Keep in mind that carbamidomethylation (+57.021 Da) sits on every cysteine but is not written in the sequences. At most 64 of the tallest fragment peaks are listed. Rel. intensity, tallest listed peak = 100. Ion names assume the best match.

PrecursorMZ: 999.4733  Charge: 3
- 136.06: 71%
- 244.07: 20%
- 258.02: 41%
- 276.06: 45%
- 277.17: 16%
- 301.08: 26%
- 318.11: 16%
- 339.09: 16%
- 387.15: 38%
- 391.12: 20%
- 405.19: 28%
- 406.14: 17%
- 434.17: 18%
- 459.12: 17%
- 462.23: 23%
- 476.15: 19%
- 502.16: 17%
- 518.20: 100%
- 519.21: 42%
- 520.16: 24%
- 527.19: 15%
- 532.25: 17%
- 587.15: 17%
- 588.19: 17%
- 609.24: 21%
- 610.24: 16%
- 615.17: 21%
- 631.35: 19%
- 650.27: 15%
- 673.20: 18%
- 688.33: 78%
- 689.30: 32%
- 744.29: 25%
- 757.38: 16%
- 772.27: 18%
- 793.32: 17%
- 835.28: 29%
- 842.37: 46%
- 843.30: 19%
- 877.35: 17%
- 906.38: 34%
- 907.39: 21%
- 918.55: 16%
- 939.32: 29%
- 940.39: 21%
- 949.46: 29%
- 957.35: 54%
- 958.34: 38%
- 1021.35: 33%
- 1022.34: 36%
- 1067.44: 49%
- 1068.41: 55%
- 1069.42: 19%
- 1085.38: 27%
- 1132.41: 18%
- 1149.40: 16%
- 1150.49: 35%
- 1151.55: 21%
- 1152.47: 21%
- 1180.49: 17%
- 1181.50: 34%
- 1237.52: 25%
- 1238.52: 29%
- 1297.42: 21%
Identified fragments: Y immonium = 136.06, y2 = 276.06, y3-H2O = 387.15, y3 = 405.19, a4 = 434.17, b4 = 462.23, y4 = 518.20, y4 iso1 = 519.21, b5 = 609.24, y5 = 631.35, y6 = 688.33, y6 iso1 = 689.30, y7 = 835.28, y8 = 906.38, y8 iso1 = 907.39, b9 = 939.32, b9 iso1 = 940.39, y9 = 1021.35, b10 = 1067.44, y10-NH3 = 1132.41, y10 = 1149.40, b11 = 1180.49, b12 = 1237.52
Putative peptide: KVAYFGTGDQIGYADNFQDAM[+15.9949]GILEEK (prob. 0.99)
Modifications: oxidation on M21
Matched intensity: 45%
Bond coverage: 15 of 26
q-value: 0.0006
Protein match: Flavodoxin (fld, O52659)
Location: 84-110

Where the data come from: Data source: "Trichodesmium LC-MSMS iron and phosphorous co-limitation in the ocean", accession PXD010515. The sample comes from Trichodesmium erythraeum IMS101. Experimental condition: strain: IMS101. The digest was prepared with trypsin. Analysis was carried out on Orbitrap Fusion. Fragments were measured at unit resolution, so match them within 0.5 m/z.